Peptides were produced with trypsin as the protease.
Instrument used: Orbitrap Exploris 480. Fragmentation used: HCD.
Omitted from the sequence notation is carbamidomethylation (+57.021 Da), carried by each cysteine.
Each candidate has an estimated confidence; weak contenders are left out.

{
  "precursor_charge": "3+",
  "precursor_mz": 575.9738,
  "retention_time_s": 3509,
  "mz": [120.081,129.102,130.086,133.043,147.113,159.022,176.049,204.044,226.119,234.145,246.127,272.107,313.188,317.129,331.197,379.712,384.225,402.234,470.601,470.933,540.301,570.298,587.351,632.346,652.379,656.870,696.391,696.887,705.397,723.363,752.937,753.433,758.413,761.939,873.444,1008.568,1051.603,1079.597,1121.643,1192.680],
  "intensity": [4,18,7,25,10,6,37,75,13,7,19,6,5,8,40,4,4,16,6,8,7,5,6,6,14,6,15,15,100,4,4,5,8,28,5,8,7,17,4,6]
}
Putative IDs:
- (carb)-CLPIRGIDGNGKAPSK | high
Modifications: carbamylation on the N-terminus | Molecular formula: C72H124N24O23S | Matched intensity: 83% | Backbone bonds with an ion: 10 of 15 | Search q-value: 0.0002 | Measured neutral mass: 1724.900 Da | Residues the ladder does not order: I4-I7, G9-N10, G11-K12
What each peak is: 705.397 is y14^2, 204.044 is b1, 331.197 is y3, 176.049 is a1, 761.939 is y15^2, 133.043 is immonium C(cam), 129.102 is y1-H2O, 402.234 is y4, 696.887 is y14-NH3^2, 696.391 is y14-H2O^2, 652.379 is int. PIRGID, 147.113 is y1, 470.933 is y14^3 isotope, 317.129 is b2, 758.413 is y8, 234.145 is y2, 130.086 is y1-NH3, 470.601 is y14^3, 656.870 is y13^2, 587.351 is y6, 570.298 is prec-NH3^3, 753.433 is y15-H2O^2 isotope, 873.444 is y9, 313.188 is y3-H2O, 723.363 is b6-NH3, 379.712 is y8^2, 752.937 is y15-H2O^2, 384.225 is y4-H2O